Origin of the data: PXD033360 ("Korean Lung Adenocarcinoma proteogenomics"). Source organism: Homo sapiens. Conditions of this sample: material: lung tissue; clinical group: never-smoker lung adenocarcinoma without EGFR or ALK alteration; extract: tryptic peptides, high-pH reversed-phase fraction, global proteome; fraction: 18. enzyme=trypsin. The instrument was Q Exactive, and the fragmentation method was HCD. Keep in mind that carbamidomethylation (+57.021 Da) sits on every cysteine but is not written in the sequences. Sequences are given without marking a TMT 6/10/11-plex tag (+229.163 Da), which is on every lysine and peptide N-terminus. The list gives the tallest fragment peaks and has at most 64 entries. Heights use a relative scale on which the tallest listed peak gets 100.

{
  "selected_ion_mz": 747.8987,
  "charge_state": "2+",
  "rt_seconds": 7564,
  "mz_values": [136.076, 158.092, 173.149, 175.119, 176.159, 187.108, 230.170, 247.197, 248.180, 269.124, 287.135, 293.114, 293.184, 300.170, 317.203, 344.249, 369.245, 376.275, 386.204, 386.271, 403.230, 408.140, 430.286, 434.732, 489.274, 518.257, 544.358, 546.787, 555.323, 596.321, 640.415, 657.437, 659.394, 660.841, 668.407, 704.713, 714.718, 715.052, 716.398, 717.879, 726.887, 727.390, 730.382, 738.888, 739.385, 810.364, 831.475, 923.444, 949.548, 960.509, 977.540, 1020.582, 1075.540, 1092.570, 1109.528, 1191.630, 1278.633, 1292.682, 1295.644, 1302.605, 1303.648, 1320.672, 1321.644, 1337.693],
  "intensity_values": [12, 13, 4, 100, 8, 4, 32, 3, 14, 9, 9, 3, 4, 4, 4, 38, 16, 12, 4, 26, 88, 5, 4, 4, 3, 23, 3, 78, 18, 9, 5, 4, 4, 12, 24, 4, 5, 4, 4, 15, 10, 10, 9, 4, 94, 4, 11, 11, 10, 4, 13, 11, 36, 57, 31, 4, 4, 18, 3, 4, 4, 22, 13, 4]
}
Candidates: {"RWIYEDVER": "99%"}
Theoretical neutral mass: 1493.7830 Da | Error: -0.1 ppm | Bonds covered: 7 of 8 | Organism: Homo sapiens | Stretches of unproven order: Y4-E5
Peak assignments:
136.08: Y immonium
158.09: y1-NH3
175.12: y1
230.17: intact tag
287.14: y2-NH3
293.11: YE internal
300.17: WI internal
386.20: y3-NH3
386.27: b1
403.23: y3
408.14: YED internal
489.27: b5++
518.26: y4
544.36: a2
546.79: b6++
555.32: b2-NH3
596.32: b7++
657.44: a3
660.84: b8++
668.41: b3-NH3
738.89: p-H2O++
739.39: p-NH3++
810.36: y6
831.48: b4-NH3
923.44: y7
949.55: a5
960.51: b5-NH3
977.54: b5
1075.54: b6-NH3
1092.57: b6
1109.53: y8
1191.63: b7
1292.68: a8
1303.65: b8-NH3
1320.67: b8